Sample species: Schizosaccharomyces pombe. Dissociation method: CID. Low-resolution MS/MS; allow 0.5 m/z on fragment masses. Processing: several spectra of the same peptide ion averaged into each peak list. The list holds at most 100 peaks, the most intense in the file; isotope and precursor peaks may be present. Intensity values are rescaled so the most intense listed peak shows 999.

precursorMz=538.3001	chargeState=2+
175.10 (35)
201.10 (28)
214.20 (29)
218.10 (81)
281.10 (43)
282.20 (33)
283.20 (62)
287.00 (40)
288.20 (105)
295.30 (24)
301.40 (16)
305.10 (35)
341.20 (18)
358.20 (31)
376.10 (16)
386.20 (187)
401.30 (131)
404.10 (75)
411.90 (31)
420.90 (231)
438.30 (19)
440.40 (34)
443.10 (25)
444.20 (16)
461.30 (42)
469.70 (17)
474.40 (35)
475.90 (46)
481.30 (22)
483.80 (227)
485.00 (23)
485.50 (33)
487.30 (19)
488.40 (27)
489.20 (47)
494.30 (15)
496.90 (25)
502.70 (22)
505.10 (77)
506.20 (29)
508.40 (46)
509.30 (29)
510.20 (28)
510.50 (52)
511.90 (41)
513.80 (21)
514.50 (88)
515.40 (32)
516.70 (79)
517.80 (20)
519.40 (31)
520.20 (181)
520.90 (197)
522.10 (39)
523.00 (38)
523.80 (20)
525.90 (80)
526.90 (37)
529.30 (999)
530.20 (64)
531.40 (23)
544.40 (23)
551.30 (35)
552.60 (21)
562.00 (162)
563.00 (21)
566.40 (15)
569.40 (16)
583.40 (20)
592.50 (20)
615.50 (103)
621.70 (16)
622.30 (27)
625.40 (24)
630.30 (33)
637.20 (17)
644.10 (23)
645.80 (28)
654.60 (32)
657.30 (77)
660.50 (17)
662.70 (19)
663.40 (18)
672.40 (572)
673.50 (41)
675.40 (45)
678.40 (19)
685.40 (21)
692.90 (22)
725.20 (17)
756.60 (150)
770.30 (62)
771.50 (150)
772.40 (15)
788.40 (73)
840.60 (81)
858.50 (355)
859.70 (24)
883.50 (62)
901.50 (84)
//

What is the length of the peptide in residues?
It has 10 residues.

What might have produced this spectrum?
GC[Carbamidomethyl]SVGTILIR
Assignment confidence: very high

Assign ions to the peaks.
175.10 y1+, 218.10 b2+, 287.00 b3-H2O+, 288.20 y2+, 305.10 b3+, 386.20 b4-H2O+ or y7++, 401.30 y3+, 404.10 b4+, 420.90 y8-H2O++, 443.10 b5-H2O+, 514.50 y4+, 515.40 y4+ isotope, 529.30 precursor-H2O++, 615.50 y5+, 657.30 b7-H2O+, 672.40 y6+, 673.50 y6+ isotope, 675.40 b7+, 770.30 b8-H2O+, 771.50 y7+, 772.40 y7+ isotope, 788.40 b8+, 840.60 y8-H2O+, 858.50 y8+, 883.50 b9-H2O+, 901.50 b9+